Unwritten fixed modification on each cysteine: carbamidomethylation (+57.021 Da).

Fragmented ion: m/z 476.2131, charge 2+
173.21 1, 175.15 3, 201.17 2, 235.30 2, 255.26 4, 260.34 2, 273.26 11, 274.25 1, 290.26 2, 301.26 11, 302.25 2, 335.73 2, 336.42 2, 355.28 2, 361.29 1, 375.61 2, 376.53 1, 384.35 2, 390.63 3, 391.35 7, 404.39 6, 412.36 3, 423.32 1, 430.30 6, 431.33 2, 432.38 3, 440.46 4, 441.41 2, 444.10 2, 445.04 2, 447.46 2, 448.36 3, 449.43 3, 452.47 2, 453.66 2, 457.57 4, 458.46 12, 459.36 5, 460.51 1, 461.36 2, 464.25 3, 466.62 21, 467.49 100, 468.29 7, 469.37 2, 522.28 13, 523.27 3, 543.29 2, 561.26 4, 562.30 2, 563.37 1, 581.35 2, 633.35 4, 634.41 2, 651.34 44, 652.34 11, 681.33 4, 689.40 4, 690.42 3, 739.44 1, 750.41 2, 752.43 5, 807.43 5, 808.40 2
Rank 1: GSGVEMTDR
Estimated probability: 99%
Calculated monoisotopic mass: 950.4127 Da
Error: -1.2 ppm
Intensity explained: 61%
Cleavages seen: 7 of 8
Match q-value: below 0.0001
Observed mass: 950.412 Da
Order not fixed by the main ion series: G1-S2
Fragment assignments: 175.15 = y1; 273.26 = a4 or y2-NH3; 290.26 = y2; 301.26 = b4; 391.35 = y3; 430.30 = b5; 431.33 = b5 isotope; 467.49 = p-H2O²⁺; 522.28 = y4; 523.27 = y4 isotope; 561.26 = b6; 633.35 = y5-H2O; 634.41 = y5-H2O isotope; 651.34 = y5; 652.34 = y5 isotope; 750.41 = y6; 807.43 = y7; 808.40 = y7 isotope

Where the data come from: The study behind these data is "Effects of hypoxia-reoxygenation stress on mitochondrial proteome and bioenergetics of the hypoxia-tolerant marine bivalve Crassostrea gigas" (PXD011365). The specimen is from Magallana gigas. Conditions of this sample: material: gill mitochondria; extract: phosphoprotein-enriched mitochondrial proteins. The proteins were cleaved with trypsin. Fragments were measured at unit resolution, so match them within 0.5 m/z.